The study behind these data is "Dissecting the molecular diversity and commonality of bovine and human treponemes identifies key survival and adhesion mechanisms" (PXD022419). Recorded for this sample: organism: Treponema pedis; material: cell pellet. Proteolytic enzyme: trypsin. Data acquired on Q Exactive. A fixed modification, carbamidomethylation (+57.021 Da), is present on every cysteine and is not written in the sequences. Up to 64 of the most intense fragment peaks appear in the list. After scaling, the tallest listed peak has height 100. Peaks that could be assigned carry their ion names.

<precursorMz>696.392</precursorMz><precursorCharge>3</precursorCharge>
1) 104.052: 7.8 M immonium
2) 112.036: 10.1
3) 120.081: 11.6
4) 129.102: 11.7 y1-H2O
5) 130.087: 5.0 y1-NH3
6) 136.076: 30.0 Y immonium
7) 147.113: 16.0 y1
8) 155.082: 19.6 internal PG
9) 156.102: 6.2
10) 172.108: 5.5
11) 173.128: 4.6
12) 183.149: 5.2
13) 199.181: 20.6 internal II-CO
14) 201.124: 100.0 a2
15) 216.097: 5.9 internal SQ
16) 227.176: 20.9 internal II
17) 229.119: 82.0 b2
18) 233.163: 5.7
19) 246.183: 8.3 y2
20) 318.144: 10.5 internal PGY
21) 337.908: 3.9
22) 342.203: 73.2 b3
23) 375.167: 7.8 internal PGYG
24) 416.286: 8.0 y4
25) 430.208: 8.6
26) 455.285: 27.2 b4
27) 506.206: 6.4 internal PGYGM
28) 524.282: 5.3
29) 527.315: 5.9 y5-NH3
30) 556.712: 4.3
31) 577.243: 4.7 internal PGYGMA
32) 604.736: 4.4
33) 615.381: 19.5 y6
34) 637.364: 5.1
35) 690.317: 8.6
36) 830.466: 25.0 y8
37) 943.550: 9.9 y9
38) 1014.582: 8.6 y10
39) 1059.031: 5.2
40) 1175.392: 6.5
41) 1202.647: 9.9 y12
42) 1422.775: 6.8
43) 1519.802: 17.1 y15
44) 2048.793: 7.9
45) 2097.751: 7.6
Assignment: DIIIIPGYGMALSQAQGLVK
Chance of being right: 99%
Intensity explained: 82%
Bonds covered: 12 of 19
From protein: proton-translocating NAD(P)(+) transhydrogenase (pntB, S5ZVB0)
Order not shown by the fragments: D1-I2, P6-Y8, G9-M10, S13-Q14, A15-Q16, G17-L18